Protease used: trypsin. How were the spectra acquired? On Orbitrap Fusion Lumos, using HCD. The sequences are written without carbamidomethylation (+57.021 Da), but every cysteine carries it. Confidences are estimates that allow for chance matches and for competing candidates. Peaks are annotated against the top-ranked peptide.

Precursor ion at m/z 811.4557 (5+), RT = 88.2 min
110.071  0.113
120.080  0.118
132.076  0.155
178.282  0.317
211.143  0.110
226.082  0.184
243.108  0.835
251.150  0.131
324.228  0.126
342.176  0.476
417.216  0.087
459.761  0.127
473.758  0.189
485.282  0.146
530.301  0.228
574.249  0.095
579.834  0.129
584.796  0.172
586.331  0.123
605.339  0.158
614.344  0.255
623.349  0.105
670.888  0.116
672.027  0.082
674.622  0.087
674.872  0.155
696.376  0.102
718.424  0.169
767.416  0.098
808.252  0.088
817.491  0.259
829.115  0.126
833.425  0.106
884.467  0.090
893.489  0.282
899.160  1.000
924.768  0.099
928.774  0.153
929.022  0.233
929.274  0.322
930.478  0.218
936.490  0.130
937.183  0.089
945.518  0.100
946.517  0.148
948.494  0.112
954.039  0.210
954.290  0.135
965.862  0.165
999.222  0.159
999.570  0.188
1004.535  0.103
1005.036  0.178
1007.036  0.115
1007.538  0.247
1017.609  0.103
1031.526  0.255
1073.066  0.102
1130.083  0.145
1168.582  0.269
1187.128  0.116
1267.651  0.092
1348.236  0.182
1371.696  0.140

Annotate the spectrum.
- imm(H), 110.071
- internal IP, 211.143
- b_2-NH3+, 226.082
- b_2+, 243.108
- internal HL, 251.150
- internal IPL, 324.228
- b_3+, 342.176
- b_7++, 417.216
- b_8++, 473.758
- b_9++, 530.301
- b_10++, 579.834
- y_10++, 584.796
- internal PKEHL, 605.339
- b_11-H2O++, 614.344
- b_11++, 623.349
- b_12-H2O++, 670.888
- internal PKEHLL, 718.424
- y_7+, 767.416
- y_22+++, 829.115
- b_7+, 833.425
- y_24+++, 899.160
- y_8+, 930.478
- b_8+, 946.517
- y_26+++, 965.862
- y_18++, 1004.535
- y_18++ M+1, 1005.036
- y_9+, 1031.526
- y_19++, 1073.066
- y_20++, 1130.083
- y_10+, 1168.582
- y_11+, 1267.651
- y_24++, 1348.236

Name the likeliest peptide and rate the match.
NQVPKEHLLVSIPLLINHLQAESIVVHTYAAHALER (very strong, 99%)